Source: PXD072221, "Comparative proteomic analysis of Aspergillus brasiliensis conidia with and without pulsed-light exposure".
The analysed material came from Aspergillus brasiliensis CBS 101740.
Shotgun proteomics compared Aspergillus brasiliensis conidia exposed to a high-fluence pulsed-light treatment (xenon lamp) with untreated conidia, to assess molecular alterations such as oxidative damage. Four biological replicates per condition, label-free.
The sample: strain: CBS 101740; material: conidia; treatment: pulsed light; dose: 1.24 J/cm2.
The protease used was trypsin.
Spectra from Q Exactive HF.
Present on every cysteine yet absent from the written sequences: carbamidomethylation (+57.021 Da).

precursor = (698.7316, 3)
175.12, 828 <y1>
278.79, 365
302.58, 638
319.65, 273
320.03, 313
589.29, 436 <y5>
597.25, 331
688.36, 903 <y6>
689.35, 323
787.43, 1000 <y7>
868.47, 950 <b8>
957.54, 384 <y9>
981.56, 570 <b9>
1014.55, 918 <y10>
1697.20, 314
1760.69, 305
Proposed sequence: VVTKVDPELVGGLVVEIGDR
P(correct): 0.90
Theoretical neutral mass: 2093.1732 Da | Mass error: -0.1 ppm | Backbone bonds with an ion: 8 of 19 | Source protein: ATP synthase subunit 5, mitochondrial (ASPBRDRAFT_62519, A0A1L9UXC3) | Location: 189-208 | Species: Aspergillus brasiliensis | Observed mass: 2093.173 Da | Residues the ladder does not order: V1-E8, G12-L13, E16-D19